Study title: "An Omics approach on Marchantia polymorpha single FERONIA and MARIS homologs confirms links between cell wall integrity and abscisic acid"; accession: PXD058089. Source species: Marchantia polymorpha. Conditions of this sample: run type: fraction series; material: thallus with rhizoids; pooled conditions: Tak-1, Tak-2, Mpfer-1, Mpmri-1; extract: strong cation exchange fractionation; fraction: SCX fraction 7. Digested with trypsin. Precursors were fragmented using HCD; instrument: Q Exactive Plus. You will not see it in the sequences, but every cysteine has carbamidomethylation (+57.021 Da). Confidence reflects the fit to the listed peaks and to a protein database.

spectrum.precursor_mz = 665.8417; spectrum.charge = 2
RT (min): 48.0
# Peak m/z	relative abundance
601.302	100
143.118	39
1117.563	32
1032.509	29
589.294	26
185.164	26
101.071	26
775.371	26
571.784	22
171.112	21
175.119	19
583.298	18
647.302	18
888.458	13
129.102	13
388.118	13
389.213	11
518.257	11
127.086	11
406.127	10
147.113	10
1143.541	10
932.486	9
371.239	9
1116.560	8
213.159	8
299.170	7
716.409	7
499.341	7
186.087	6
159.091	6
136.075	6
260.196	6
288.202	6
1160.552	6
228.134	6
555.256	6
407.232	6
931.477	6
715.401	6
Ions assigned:
  143.118 a2
  1032.509 y9
  589.294 y5
  101.071 immonium Q
  775.371 y6
  571.784 y10-18^2+
  171.112 b2
  888.458 y7
  129.102 y1-18
  389.213 y3
  518.257 y4
  147.113 y1
  1143.541 y10-17
  299.170 b3
  159.091 immonium W
What it could be:
* AVQGSLWAENQK [0.99]
Mods: none; Formula: C58H91N17O19; Error: +0.9 ppm; Backbone bonds with an ion: 8 of 11; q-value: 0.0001; Residues the ladder does not order: A1-V2, G4-S5, N10-Q11